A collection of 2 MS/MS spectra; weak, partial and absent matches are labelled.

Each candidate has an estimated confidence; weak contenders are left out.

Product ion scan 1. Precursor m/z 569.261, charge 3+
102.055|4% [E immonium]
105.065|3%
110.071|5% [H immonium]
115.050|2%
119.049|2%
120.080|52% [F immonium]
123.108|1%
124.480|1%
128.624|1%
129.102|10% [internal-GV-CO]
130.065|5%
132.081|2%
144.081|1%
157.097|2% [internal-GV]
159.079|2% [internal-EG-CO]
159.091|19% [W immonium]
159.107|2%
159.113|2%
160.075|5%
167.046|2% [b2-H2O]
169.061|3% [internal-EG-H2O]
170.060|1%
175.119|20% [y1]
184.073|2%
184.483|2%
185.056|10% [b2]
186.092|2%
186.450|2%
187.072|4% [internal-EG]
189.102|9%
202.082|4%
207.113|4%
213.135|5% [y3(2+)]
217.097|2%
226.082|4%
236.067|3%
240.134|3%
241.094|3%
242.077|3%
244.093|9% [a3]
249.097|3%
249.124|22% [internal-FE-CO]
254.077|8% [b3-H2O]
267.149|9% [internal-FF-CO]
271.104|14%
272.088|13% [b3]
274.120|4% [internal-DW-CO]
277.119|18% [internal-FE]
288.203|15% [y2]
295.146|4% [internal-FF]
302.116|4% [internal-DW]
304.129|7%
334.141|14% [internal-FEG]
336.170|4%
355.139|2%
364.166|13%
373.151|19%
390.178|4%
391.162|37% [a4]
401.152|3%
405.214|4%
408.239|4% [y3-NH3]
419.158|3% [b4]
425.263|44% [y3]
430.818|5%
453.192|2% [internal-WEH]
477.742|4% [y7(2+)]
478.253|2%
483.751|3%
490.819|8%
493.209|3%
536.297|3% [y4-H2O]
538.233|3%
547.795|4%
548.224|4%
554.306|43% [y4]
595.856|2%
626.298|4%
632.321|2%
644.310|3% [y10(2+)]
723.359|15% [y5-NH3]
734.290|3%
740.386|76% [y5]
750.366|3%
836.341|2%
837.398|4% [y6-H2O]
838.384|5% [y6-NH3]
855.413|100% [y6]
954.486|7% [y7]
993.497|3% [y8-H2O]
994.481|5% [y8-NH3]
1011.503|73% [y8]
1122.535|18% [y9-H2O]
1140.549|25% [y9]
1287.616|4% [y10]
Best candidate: SN[Ammonia-loss]SFFEGVDWEHIR, 0.60 / something unlisted, 0.40

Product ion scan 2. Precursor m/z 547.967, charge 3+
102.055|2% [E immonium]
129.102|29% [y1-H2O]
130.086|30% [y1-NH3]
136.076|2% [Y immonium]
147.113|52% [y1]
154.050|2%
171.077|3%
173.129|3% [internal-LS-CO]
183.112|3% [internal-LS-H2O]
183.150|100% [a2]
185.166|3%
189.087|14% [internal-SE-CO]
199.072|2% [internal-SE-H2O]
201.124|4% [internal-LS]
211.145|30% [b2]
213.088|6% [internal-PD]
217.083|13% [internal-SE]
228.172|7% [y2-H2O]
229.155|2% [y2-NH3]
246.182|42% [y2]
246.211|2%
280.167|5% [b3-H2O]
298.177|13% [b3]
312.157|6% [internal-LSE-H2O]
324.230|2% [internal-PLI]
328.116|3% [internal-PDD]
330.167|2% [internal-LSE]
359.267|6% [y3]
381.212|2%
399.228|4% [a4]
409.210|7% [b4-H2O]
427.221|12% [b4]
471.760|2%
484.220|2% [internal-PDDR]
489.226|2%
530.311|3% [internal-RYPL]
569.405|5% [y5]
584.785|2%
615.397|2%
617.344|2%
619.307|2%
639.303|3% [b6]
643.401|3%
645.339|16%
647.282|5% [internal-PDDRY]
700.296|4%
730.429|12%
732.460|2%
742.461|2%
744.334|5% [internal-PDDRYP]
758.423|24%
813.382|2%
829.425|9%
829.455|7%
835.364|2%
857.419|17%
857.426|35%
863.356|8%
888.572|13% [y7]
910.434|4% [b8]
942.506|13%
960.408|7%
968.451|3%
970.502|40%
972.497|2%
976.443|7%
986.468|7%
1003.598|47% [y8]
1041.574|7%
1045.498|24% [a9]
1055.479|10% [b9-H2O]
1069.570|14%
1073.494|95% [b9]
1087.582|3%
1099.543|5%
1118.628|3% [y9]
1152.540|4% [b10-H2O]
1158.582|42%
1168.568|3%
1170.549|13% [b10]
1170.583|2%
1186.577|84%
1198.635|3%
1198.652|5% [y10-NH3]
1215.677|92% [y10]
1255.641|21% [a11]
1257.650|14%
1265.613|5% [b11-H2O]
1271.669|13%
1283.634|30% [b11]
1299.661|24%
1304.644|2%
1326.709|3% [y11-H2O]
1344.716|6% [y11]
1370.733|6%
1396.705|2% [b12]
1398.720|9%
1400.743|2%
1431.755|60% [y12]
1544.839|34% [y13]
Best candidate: PLSEPDDRYPLIVK, 0.99
PTMs: none
Matched intensity: 65%

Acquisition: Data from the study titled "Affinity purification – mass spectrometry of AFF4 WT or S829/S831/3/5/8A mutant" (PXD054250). The material is from Homo sapiens. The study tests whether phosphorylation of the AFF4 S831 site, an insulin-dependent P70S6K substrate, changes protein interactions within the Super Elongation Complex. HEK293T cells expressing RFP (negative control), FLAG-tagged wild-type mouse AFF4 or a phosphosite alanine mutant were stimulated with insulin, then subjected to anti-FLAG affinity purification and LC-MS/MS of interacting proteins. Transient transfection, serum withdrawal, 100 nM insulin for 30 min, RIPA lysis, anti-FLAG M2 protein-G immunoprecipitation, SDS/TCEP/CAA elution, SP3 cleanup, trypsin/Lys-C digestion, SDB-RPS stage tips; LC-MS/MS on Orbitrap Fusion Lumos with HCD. Protease for the digest: trypsin. These spectra were measured on Orbitrap Fusion Lumos. Multiply charged fragments may be listed at their singly charged m/z, since the data were charge-deconvoluted.